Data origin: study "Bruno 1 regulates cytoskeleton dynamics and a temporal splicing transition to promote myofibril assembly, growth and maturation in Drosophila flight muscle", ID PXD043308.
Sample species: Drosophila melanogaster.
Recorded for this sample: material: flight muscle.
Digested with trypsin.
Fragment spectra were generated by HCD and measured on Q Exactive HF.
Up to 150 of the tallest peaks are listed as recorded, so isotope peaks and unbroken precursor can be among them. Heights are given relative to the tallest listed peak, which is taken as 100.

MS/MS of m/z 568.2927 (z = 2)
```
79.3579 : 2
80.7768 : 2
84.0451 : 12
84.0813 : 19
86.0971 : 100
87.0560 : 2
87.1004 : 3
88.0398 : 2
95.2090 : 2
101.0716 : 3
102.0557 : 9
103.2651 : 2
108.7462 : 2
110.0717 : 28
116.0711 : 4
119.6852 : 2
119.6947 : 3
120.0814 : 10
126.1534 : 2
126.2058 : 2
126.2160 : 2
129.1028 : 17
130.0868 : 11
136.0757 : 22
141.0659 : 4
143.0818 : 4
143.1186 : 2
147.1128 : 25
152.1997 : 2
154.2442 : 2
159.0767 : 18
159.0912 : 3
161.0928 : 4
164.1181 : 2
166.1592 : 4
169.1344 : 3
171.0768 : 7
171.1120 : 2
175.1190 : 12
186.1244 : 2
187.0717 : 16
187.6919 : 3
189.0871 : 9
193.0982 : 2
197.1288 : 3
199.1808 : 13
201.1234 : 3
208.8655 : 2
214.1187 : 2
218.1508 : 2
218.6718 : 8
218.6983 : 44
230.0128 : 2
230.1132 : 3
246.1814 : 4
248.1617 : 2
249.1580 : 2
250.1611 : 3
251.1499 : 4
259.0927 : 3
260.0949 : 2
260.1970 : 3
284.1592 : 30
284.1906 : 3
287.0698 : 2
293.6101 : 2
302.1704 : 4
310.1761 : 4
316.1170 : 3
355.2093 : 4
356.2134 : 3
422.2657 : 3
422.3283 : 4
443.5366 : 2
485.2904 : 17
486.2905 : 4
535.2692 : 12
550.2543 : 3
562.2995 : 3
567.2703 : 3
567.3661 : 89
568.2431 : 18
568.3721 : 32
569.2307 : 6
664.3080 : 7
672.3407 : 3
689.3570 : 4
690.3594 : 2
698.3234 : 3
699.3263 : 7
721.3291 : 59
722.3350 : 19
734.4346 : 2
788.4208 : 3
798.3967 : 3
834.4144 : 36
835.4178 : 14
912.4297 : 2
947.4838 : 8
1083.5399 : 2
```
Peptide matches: {"STIIGESLC(+57.02)R": "99%"}
Molecular formula: C46H82N14O17S; Calculated mass: 1134.5703 Da; Matched intensity: 37%; Backbone bonds with an ion: 6 of 9; Organism: Drosophila melanogaster; Stretches of unproven order: S1-T2, S7-C9
Fragment matches: 175.1190 y1, 535.2692 y4, 664.3080 y5, 721.3291 y6, 834.4144 y7, 189.0871 b2, 302.1704 b3, 171.0768 b2-H2O, 284.1592 b3-H2O, 161.0928 a2, 84.0451 imm E-H2O, 86.0971 imm L/I, 102.0557 imm E, 87.1004 imm L/I iso1, 722.3350 y6 iso1, 835.4178 y7 iso1